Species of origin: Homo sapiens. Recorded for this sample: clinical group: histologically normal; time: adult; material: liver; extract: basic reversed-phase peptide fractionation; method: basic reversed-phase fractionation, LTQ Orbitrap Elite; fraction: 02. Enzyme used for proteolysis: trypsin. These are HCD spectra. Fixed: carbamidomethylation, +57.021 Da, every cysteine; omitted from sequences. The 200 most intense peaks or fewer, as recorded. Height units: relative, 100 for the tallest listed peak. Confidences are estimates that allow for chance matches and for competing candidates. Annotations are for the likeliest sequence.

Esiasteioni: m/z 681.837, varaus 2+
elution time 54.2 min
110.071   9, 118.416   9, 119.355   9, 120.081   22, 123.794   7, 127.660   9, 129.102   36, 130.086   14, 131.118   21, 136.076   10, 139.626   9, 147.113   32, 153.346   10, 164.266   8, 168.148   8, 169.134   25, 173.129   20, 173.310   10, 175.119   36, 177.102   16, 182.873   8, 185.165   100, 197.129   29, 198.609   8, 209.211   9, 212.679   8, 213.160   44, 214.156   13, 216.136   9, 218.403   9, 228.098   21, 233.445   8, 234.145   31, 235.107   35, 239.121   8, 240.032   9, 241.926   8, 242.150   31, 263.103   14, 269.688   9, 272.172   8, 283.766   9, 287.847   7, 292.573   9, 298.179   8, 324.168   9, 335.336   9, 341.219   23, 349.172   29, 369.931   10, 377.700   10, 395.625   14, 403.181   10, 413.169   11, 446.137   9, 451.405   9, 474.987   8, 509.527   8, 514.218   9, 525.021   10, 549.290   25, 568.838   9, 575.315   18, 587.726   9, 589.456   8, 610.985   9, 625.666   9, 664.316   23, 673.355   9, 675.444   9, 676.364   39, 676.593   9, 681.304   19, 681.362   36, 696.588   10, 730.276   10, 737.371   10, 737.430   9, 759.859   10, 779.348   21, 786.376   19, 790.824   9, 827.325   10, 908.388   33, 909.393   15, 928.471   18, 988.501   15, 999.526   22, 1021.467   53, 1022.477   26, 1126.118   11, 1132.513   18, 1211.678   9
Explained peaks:
147.113,y1
234.145,y2
349.172,y3
549.290,y5
664.316,y6
779.348,y7
908.388,y8
1021.467,y9
213.160,b2
341.219,b3
129.102,y1-H2O
130.086,y1-NH3
216.136,y2-H2O
1132.513,y10-NH3
185.165,a2
403.181,int(SLDS)
909.393,y8 M+1
1022.477,y9 M+1
Hits:
* VLQLEDDSLDSK with an M+1 precursor (prob. 70%)
* VLQ[+0.9840]LEDDSLDSK (prob. 15%)
The extra dalton could be deamidation or an isotope peak.
Organism: Homo sapiens